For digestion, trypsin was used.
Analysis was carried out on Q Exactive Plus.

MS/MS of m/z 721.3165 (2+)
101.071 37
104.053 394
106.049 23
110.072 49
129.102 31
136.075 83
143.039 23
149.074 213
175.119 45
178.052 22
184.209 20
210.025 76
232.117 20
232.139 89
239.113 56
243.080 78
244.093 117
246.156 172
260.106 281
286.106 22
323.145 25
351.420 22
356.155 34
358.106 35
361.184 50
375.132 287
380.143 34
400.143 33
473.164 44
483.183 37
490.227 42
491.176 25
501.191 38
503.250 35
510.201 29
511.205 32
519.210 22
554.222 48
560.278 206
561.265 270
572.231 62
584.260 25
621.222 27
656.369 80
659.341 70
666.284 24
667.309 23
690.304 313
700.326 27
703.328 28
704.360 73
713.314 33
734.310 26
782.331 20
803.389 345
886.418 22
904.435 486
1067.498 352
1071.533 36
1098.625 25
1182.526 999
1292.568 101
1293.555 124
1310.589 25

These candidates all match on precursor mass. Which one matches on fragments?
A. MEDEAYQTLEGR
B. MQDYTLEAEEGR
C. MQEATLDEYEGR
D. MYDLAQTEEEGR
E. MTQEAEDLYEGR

The answer is B, MQDYTLEAEEGR.

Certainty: very strong, 99%
Peak labels: 101.071 [Q immonium], 104.053 [M immonium], 136.075 [Y immonium], 175.119 [y1], 232.139 [y2], 243.080 [b2-NH3], 244.093 [internal QD], 260.106 [b2], 358.106 [b3-NH3], 361.184 [y3], 375.132 [b3], 380.143 [internal DYT], 490.227 [y4], 561.265 [y5], 690.304 [y6], 803.389 [y7], 886.418 [y8-H2O], 904.435 [y8], 1067.498 [y9], 1182.526 [y10], 1292.568 [y11-H2O], 1293.555 [y11-NH3], 1310.589 [y11]